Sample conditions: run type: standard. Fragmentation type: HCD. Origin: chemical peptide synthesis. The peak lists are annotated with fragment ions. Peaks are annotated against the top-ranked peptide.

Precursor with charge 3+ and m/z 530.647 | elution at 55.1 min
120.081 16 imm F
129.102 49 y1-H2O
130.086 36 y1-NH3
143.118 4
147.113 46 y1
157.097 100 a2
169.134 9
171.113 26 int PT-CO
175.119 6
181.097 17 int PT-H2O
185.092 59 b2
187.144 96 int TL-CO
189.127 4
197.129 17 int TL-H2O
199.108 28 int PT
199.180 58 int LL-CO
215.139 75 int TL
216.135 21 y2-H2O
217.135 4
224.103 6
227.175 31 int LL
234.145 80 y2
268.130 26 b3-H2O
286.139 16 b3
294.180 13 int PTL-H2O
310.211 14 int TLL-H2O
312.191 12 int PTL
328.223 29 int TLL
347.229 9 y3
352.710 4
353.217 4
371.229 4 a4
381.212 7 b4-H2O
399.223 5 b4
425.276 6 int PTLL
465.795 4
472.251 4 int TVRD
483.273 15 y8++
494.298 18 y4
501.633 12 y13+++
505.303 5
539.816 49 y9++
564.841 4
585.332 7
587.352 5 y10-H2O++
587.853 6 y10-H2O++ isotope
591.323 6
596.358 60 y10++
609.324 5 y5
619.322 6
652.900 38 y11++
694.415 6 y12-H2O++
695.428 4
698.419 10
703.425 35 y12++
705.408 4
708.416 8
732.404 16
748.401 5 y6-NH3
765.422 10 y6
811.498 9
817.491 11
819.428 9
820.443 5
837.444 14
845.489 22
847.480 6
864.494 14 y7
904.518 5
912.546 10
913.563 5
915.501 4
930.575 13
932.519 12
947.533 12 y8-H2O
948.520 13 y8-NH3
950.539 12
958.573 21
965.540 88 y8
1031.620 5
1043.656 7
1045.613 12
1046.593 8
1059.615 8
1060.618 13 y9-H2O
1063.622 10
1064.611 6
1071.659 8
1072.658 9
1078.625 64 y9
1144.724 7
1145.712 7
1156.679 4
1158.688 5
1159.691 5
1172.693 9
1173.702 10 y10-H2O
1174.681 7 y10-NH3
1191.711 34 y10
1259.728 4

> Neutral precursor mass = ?
1588.919 Da, obtained as 3 × (m/z − 1.00728).

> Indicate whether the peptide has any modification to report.
Negative.

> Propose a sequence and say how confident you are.
SPTLLITVRDFLSK
Match confidence: 99%
Not ruled out: none close